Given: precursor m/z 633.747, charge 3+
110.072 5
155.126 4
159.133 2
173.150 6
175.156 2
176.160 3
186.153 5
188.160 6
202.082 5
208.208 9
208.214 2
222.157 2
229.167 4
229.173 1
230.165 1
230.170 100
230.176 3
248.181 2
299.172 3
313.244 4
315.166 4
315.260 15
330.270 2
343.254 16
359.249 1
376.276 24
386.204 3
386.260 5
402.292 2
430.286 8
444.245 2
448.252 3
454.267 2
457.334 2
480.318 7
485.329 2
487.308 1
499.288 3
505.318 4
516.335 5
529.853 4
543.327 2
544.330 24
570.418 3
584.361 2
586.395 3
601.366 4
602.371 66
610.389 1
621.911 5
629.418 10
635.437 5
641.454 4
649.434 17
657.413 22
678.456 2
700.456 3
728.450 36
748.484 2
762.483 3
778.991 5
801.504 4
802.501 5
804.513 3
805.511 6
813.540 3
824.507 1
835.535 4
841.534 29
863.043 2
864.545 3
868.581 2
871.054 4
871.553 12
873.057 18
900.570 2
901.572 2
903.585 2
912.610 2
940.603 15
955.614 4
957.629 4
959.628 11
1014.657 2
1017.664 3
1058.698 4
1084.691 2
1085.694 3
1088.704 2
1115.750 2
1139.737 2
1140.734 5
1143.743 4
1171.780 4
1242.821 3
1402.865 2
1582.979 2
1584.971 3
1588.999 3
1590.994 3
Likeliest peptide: (tmt)-LSNLALVK(tmt)PEK(tmt) - 99%
Mods: a TMT 6/10/11-plex tag on the N-terminus, a TMT 6/10/11-plex tag on K8 and a TMT 6/10/11-plex tag on K11 | Bonds covered: 10 of 10 | Species: Homo sapiens | Neutral mass: 1898.219 Da
Peak assignments:
202.082 → internal-SN
230.170 → intact tag
299.172 → internal-NLA
315.166 → internal-SNL
315.260 → a1
343.254 → b1
359.249 → y1-NH3
376.276 → y1
386.204 → internal-SNLA
402.292 → a2
430.286 → b2
457.334 → internal-VK(tmt)
480.318 → y4(2+)
487.308 → y2-H2O
505.318 → y2
516.335 → a3
529.853 → y5(2+)
544.330 → b3
570.418 → internal-LVK(tmt)
584.361 → y3-H2O
586.395 → y6(2+)
602.371 → y3
621.911 → y7(2+)
629.418 → a4
641.454 → internal-ALVK(tmt)
649.434 → b8(2+)
657.413 → b4
678.456 → y8(2+)
700.456 → a5
728.450 → b5
762.483 → b10(2+)
778.991 → y10(2+)
813.540 → a6
824.507 → b6-NH3
841.534 → b6
912.610 → a7
940.603 → b7
959.628 → y4
1058.698 → y5
1171.780 → y6
1242.821 → y7

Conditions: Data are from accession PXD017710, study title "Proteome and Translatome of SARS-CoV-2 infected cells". The sample was taken from Homo sapiens. Experimental condition: run type: fraction series; material: cells; fraction: 7. Protein cleavage by trypsin. Instrument: Q Exactive HF; fragmentation: HCD.